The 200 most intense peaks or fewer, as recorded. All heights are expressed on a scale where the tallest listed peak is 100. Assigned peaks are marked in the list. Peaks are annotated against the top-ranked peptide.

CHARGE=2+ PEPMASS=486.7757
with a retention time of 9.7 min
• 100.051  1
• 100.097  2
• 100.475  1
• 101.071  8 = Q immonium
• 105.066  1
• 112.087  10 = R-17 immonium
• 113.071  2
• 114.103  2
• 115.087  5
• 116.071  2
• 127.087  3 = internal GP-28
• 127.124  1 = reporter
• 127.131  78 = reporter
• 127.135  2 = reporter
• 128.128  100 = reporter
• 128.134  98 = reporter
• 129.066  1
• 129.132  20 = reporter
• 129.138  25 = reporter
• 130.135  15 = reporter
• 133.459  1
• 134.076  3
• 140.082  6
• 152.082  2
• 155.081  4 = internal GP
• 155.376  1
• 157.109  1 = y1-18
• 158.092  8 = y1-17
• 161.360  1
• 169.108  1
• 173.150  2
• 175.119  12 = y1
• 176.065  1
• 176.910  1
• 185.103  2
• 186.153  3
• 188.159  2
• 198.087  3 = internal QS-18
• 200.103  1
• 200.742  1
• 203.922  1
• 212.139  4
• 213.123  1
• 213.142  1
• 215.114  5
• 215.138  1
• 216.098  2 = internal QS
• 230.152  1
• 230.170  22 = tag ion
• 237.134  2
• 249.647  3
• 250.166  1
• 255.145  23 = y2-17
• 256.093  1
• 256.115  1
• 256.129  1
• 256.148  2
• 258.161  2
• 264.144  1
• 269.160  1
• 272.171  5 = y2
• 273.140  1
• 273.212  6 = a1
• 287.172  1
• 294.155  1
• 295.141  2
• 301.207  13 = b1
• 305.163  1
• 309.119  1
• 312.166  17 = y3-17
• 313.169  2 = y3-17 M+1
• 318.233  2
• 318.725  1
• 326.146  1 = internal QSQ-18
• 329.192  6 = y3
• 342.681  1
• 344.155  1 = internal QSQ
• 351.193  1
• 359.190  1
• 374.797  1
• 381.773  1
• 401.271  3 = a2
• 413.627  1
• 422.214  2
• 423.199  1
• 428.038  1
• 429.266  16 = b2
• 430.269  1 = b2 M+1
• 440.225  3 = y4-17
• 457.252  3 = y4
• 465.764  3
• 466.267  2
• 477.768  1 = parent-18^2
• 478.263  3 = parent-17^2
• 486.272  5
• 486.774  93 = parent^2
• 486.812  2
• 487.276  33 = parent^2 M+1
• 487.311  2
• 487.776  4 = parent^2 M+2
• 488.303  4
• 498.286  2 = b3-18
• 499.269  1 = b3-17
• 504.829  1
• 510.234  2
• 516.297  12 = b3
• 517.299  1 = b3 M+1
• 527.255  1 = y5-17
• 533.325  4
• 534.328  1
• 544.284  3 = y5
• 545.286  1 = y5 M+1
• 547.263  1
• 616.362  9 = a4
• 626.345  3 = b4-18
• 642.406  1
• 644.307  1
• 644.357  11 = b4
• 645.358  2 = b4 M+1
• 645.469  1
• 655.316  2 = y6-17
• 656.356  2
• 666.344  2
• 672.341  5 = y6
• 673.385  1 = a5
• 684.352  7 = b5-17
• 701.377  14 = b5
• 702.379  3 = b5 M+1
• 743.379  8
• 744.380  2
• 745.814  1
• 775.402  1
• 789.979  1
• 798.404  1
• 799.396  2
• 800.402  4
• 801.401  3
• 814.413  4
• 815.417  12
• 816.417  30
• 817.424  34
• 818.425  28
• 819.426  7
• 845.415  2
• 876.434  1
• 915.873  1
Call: [TMT6plex]-AQSQGPR [99%]
Modifications: a TMT 6/10/11-plex tag on the N-terminus | Calculated monoisotopic mass: 971.5351 Da | Precursor mass error: +1.8 ppm | Matched intensity: 73% | From protein: Synaptopodin 2 like (SYNPO2L, G1U7W2) | Position in protein: 598-604 | Species: Oryctolagus cuniculus | Precursor neutral mass: 971.537 Da | Order taken from the database: none

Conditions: The sample under study is from Oryctolagus cuniculus. Conditions of this sample: strain: New Zealand White; material: left ventricular myocardium; tmt channels: daunorubicin-treated and saline control, 3 animals each. For digestion, trypsin was used. Fragmentation: HCD; instrument: Q Exactive.